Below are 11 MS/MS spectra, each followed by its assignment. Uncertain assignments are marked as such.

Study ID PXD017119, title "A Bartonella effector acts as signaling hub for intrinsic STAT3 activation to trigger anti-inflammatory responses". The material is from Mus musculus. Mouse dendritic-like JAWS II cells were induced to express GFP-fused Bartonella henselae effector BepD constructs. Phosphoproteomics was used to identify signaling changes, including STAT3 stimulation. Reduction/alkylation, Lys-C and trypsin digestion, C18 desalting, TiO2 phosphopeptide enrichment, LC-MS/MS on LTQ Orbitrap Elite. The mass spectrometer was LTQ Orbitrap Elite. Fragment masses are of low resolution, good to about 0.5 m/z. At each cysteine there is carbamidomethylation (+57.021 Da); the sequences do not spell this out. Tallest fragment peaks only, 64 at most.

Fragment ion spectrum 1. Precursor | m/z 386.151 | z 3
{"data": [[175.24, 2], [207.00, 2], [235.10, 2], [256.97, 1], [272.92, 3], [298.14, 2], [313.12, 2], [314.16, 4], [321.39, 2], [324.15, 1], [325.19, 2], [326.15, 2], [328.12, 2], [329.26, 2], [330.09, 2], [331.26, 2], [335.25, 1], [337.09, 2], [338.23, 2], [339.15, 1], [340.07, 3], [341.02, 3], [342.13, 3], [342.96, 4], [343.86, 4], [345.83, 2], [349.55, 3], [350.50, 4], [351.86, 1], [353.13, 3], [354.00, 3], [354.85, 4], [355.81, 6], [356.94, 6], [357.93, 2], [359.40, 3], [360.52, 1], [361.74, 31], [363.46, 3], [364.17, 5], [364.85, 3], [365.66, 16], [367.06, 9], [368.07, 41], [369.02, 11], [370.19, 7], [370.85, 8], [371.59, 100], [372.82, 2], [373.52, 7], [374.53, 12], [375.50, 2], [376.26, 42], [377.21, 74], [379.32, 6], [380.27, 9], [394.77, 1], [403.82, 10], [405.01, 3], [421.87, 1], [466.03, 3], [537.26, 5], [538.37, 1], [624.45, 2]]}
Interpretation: RCQY[Phospho]LT[Phospho]R, 0.90
Source protein: GATOR1 complex protein NPRL3 (Nprl3, Q8VIJ8) | Residues: 159-165
Fragment ions: 371.59: y(5)-H3PO4(2+) | 380.27: precursor-H2O(3+)

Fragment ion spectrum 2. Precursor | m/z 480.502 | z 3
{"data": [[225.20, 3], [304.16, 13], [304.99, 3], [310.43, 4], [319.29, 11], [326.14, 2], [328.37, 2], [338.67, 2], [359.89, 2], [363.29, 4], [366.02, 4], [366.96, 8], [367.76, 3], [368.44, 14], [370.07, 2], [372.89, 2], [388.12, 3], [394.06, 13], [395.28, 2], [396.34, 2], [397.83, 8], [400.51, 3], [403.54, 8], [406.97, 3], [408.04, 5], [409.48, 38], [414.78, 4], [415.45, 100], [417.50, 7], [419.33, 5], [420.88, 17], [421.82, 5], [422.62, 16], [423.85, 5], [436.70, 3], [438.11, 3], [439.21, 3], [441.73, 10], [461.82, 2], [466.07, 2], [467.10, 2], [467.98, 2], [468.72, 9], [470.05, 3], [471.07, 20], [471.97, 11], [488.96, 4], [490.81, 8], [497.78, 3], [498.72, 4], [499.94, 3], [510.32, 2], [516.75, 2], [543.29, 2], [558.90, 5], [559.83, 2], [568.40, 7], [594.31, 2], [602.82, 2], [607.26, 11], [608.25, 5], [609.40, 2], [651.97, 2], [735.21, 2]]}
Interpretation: HSHS[Phospho]HS[Phospho]PM[Oxidation]STR, 0.90; HS[Phospho]HSHS[Phospho]PM[Oxidation]STR, 0.05
Source protein: Transformer-2 protein homolog beta (Tra2b, P62996) | Residues: 94-104
Fragment ions for the leading candidate: 363.29: y(3) +STR | 510.32: y(4) +M[Oxidation] | 607.26: y(5) +P | 304.16: y(5)(2+) | 225.20: b(2) +HS | 422.62: b(10)(3+) | 735.21: b(6)-H3PO4 | 368.44: b(6)-H3PO4(2+)

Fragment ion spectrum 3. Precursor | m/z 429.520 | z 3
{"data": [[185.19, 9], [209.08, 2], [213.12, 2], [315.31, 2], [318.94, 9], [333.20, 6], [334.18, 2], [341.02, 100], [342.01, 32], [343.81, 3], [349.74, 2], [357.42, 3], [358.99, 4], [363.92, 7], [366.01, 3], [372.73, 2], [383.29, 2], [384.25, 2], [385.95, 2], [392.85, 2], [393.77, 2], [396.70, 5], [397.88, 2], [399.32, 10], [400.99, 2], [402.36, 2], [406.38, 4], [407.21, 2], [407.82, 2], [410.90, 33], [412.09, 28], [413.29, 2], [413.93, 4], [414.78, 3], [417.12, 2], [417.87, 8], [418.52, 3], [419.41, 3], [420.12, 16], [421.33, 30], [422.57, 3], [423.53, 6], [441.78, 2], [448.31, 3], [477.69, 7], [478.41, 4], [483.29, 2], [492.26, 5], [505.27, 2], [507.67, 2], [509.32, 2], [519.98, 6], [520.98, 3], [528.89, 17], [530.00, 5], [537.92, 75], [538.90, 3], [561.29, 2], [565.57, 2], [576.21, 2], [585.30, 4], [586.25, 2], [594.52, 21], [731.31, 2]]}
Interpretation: TKTIYDM[Oxidation]Y[Phospho]R, 0.25; TKTIY[Phospho]DM[Oxidation]YR, 0.20; something else, 0.55
Fragment ions for the leading candidate: 341.02: y(4)(2+)

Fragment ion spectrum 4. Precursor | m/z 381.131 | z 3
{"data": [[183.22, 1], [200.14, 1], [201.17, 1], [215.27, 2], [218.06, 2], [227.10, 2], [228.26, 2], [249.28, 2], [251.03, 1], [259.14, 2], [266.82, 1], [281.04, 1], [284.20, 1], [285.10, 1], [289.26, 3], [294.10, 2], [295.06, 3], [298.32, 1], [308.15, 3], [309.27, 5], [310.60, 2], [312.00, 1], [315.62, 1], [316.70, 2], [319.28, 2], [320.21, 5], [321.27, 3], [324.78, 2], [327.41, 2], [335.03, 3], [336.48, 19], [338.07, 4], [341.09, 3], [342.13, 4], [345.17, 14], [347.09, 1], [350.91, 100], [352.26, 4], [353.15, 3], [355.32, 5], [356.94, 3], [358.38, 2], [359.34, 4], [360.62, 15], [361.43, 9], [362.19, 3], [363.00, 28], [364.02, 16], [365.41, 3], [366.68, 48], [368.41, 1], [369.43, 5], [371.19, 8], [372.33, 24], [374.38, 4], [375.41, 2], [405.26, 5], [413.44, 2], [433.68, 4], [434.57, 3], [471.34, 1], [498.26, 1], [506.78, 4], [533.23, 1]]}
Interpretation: TAHM[Oxidation]Y[Phospho]S[Phospho]GAK, 0.40; T[Phospho]AHM[Oxidation]Y[Phospho]SGAK, 0.30; T[Phospho]AHM[Oxidation]YS[Phospho]GAK, 0.25
Source protein: BUD13 homolog (Bud13, Q8R149) | Residues: 438-446
Fragment ions for the leading candidate: 350.91: b(5)(2+)

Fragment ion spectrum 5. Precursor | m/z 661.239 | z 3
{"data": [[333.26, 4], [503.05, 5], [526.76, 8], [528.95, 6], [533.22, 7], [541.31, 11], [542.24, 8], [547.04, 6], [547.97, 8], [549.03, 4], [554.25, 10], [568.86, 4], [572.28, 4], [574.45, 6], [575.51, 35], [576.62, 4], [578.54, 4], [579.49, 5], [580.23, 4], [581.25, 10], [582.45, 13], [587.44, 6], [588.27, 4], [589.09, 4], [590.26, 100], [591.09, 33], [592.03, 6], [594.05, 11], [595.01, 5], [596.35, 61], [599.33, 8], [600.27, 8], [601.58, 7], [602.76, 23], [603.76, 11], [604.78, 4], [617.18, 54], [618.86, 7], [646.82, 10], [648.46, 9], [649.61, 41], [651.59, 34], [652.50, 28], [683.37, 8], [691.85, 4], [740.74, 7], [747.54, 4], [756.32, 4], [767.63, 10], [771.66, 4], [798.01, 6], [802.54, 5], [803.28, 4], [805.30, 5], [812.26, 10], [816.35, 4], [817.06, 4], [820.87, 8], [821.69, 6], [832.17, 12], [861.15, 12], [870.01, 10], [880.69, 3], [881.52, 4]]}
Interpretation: unidentified

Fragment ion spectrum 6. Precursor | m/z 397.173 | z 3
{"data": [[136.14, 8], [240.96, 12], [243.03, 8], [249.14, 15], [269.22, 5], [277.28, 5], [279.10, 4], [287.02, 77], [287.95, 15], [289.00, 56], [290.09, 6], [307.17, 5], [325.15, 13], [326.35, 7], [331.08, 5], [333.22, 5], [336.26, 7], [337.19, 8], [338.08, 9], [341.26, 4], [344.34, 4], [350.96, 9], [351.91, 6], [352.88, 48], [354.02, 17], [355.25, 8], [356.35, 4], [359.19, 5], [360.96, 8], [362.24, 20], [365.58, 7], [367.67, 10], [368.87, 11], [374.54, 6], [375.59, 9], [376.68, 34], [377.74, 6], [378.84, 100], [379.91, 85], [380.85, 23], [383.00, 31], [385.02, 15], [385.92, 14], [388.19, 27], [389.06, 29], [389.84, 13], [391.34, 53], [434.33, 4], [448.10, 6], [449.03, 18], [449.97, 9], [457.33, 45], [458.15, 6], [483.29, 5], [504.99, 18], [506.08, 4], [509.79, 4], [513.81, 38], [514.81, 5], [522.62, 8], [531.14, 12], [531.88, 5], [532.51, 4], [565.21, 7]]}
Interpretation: EGM[Oxidation]SRGS[Phospho]TLR, 0.80; EGM[Oxidation]SRGST[Phospho]LR, 0.10; EGM[Oxidation]S[Phospho]RGSTLR, 0.05
Fragment ions for the leading candidate: 389.06: y(3) +TLR | 307.17: y(5)(2+) +GS[Phospho] | 531.14: y(9)(2+) | 289.00: b(5)(2+) | 391.34: precursor-H2O(3+)

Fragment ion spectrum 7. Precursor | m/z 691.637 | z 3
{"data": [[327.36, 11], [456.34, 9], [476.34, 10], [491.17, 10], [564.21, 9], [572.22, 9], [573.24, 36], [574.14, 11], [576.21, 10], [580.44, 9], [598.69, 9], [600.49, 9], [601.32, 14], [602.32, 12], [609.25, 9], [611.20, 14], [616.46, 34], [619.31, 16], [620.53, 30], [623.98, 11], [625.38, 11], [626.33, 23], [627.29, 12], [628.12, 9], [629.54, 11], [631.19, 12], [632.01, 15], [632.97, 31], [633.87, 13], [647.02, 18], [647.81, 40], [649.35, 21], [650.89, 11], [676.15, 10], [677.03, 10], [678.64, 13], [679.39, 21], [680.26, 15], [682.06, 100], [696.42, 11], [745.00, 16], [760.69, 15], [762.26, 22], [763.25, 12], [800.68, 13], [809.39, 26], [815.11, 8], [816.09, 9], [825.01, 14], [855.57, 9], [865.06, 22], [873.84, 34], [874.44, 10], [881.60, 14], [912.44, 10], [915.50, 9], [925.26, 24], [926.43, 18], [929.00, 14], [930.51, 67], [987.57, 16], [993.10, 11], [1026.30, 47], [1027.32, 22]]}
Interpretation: NVIQQCEDT[Phospho]AALWESTK, 0.65; NVIQQCEDTAALWES[Phospho]TK, 0.25; NVIQQCEDTAALWEST[Phospho]K, 0.10
Source protein: Nesprin-2 (Syne2, Q6ZWQ0) | Residues: 1494-1510
Fragment ions for the leading candidate: 601.32: y(10)(2+) | 873.84: y(14)(2+) | 930.51: y(15)(2+) +I | 987.57: b(8) | 620.53: b(10)(2+) +T[Phospho]A

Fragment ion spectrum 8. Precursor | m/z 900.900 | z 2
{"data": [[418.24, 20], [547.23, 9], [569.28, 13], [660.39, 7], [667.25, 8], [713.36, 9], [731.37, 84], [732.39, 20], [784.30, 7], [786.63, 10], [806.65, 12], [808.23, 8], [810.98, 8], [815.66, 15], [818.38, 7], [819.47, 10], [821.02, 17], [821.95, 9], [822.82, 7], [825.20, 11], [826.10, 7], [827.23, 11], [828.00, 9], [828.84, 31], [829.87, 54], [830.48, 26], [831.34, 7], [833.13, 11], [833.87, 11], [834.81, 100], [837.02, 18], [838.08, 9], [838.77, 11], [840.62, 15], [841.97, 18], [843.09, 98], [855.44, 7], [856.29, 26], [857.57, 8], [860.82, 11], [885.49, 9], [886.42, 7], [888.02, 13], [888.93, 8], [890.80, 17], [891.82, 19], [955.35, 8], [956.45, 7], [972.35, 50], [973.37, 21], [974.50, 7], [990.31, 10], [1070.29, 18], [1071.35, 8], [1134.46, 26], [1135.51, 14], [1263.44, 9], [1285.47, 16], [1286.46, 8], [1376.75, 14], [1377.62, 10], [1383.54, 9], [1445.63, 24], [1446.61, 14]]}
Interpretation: TRS[Phospho]LECQDALETAAR, 0.65; T[Phospho]RSLECQDALETAAR, 0.30
Source protein: ATP-binding cassette sub-family C member 5 (Abcc5, Q9R1X5) | Residues: 41-55
Fragment ions for the leading candidate: 418.24: y(4) | 547.23: y(5) +E | 660.39: y(6) +L | 731.37: y(7) +A | 1134.46: y(10) +CQD | 1263.44: y(11) +E | 1376.75: y(12) +L | 667.25: b(5) | 827.23: b(6) +C | 955.35: b(7) +Q | 1070.29: b(8) +D | 1383.54: b(11) +ALE | 713.36: y(7)-H2O | 1445.63: y(13)-H3PO4 | 569.28: b(5)-H3PO4 | 972.35: b(8)-H3PO4 | 1285.47: b(11)-H3PO4 | 891.82: precursor-H2O(2+) | 732.39: y(7) isotope | 973.37: b(8)-H3PO4 isotope | 1071.35: b(8) isotope | 1135.51: y(10) isotope | 1286.46: b(11)-H3PO4 isotope | 1377.62: y(12) isotope | 1446.61: y(13)-H3PO4 isotope

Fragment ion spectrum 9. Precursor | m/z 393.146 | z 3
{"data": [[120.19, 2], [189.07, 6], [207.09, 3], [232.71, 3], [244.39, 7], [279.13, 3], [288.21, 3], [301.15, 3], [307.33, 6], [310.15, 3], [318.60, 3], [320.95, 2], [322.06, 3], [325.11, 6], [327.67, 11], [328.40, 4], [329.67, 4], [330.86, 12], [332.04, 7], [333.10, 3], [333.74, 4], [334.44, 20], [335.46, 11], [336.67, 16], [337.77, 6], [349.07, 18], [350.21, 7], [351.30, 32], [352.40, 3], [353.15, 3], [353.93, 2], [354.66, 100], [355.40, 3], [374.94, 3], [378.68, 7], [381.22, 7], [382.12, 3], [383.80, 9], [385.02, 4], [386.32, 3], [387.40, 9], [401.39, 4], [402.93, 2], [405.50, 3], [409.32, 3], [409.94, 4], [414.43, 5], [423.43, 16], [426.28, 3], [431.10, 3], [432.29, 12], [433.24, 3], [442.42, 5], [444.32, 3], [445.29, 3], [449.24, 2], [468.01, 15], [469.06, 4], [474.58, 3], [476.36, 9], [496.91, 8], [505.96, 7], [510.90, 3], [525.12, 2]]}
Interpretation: unidentified

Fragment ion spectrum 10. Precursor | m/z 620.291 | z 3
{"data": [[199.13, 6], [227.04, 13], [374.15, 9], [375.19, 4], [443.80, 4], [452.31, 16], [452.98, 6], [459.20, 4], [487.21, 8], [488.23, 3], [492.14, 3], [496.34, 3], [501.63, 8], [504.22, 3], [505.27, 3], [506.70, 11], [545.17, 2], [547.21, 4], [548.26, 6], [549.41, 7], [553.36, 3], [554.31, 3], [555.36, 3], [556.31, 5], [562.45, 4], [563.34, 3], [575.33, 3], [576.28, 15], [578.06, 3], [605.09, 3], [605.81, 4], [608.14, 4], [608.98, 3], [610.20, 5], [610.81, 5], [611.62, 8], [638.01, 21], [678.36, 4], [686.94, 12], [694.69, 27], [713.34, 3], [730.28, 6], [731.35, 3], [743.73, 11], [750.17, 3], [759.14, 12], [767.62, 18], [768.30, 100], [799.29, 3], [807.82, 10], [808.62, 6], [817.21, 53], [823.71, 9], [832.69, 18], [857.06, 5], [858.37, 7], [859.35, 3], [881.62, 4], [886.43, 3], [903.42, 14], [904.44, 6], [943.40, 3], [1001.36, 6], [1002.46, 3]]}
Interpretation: NTKM[Oxidation]CQTISTHS[Phospho]VKK, 0.65; NTKM[Oxidation]CQTIST[Phospho]HSVKK, 0.10; something else, 0.25
Fragment ions for the leading candidate: 374.15: y(3) +VKK | 678.36: y(5) +HS[Phospho] | 857.06: b(14)(2+) | 768.30: y(7)-H3PO4 | 694.69: b(12)-H3PO4(2+) | 807.82: b(14)-H3PO4(2+) | 743.73: b(12)(2+) or b(13)-H3PO4(2+)

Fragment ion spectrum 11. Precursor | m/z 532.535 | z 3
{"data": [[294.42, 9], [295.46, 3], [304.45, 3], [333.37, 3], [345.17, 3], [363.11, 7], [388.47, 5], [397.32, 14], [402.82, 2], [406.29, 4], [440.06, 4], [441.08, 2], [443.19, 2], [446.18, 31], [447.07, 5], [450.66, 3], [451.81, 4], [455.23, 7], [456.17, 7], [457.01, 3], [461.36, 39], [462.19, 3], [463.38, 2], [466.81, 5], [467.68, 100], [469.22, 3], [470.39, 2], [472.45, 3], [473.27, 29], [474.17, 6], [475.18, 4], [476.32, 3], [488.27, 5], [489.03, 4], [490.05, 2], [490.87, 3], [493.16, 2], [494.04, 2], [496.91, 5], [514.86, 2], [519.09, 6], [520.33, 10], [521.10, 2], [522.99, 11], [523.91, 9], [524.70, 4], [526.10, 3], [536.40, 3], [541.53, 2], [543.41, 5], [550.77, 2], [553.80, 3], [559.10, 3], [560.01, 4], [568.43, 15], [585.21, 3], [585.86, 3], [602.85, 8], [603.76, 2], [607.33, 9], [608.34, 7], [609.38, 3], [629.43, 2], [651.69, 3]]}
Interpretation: RHSHS[Phospho]HS[Phospho]PM[Oxidation]STR, 0.50; RHS[Phospho]HSHS[Phospho]PM[Oxidation]STR, 0.25; RHS[Phospho]HS[Phospho]HSPM[Oxidation]STR, 0.10; something else, 0.15
Source protein: Transformer-2 protein homolog beta (Tra2b, P62996) | Residues: 93-104
Fragment ions for the leading candidate: 607.33: y(5) | 602.85: y(10)-H3PO4(2+) | 446.18: b(7)-H3PO4(2+) | 568.43: b(9)-H3PO4(2+) | 294.42: b(5)-H3PO4(2+) or b(2)